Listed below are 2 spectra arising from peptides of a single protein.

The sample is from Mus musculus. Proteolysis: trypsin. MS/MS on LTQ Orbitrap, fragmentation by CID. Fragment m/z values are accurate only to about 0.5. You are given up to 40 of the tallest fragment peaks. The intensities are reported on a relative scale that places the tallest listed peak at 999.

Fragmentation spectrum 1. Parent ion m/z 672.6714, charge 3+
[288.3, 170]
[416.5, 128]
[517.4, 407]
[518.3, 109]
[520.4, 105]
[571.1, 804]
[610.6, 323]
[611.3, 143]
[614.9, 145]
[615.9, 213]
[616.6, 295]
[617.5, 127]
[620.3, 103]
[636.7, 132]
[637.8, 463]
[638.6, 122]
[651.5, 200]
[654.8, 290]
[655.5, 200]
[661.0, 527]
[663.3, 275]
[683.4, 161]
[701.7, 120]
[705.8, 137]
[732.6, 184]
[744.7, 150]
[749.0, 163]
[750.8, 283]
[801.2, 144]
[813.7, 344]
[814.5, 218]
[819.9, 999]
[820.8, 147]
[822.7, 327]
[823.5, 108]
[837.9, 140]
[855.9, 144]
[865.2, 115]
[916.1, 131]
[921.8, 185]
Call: ASTIFSTGSDSAFQVTQIR (confidence 99%)
Annotated peaks: [(288.3, "y2"), (416.5, "y3"), (517.4, "y4"), (518.3, "y4 iso1"), (520.4, "b5"), (616.6, "y5"), (617.5, "y5 iso1"), (705.8, "y13++"), (744.7, "y6"), (749.0, "y14++"), (750.8, "b15++"), (801.2, "b16++"), (822.7, "y15++"), (865.2, "b17++"), (921.8, "b18++")]

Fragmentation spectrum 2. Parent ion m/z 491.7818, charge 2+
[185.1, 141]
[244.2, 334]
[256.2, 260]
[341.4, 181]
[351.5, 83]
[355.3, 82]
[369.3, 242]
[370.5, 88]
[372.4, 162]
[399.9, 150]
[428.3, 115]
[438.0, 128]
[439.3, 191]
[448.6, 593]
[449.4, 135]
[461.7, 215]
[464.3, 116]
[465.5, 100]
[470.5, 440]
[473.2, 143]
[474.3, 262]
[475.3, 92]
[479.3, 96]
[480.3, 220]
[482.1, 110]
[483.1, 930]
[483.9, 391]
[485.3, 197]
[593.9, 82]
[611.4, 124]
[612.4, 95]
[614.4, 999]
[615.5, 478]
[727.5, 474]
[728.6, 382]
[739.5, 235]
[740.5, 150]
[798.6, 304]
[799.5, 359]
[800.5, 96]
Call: SPALEIQPK (confidence 99%)
Annotated peaks: [(185.1, "b2"), (244.2, "y2"), (256.2, "b3"), (355.3, "y3-NH3 or y6-H2O++"), (369.3, "b4"), (370.5, "b4 iso1"), (372.4, "y3"), (399.9, "y7++"), (448.6, "y8++"), (480.3, "b5-H2O"), (483.1, "precursor-H2O++"), (485.3, "y4"), (611.4, "b6"), (614.4, "y5"), (615.5, "y5 iso1"), (727.5, "y6"), (739.5, "b7"), (798.6, "y7")]

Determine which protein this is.
Zinc finger ZZ-type and EF-hand domain-containing protein 1 (Zzef1, Q5SSH7).